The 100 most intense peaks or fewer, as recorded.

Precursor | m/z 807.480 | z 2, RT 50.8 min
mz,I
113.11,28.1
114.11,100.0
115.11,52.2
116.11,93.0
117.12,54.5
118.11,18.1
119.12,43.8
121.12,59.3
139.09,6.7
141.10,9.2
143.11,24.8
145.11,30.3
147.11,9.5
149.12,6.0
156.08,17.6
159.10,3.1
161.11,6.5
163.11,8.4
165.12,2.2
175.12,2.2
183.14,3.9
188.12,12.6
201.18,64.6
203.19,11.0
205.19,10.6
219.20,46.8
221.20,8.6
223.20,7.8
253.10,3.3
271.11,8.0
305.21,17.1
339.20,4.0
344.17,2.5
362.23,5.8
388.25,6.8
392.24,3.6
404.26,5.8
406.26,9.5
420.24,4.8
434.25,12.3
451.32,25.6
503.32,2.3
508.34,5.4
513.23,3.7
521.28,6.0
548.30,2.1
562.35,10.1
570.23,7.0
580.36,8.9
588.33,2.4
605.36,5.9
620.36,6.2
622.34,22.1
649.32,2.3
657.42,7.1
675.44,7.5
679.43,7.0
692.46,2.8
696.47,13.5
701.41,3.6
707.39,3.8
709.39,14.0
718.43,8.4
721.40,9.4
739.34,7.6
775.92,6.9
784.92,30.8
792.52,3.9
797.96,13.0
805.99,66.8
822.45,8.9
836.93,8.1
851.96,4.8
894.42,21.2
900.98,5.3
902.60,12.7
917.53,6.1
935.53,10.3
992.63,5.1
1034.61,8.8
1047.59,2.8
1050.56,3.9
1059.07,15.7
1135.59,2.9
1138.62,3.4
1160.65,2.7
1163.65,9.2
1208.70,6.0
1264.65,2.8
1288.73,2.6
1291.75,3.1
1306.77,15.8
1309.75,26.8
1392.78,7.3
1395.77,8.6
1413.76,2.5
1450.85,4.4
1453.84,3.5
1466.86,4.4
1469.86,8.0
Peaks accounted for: 114.11 = reporter | 116.11 = reporter | 117.12 = reporter | 115.11 = reporter | 119.12 = reporter | 113.11 = reporter | 451.32 = y1 | 622.34 = b3 | 118.11 = reporter | 305.21 = cleaved tag | 935.53 = b6 | 562.35 = y2-H2O | 406.26 = b1 | 721.40 = b4 | 1163.65 = b8 | 822.45 = b5 | 580.36 = y2 | 1034.61 = b7 | 679.43 = y3 | 917.53 = b6-H2O | 1208.70 = y8 | 992.63 = y6 | 792.52 = y4
Best match: (itraq8)-TTDVTLVEK(itraq8) - 99%
Elemental formula: C57[13C]14H124N16[15N]2O23
Monoisotopic mass: 1612.9497 Da
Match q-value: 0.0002
Precursor neutral mass: 1612.945 Da

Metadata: The study's record names Lupinus albus and Lupinus mutabilis. The study asks how sugar starvation and asparagine feeding change the proteome of lupin embryonic axes, with a focus on lipid breakdown, peroxisomes and autophagy. Embryonic axes of white lupin and Andean lupin were isolated from imbibed seeds and cultured for 96 h in the dark on Heller medium with or without 60 mM sucrose, each with or without 35 mM asparagine. Proteins were compared by multiplexed iTRAQ labelling in three independent experiments. The digesting enzyme was trypsin. The mass spectrometer used for acquisition was Q Exactive.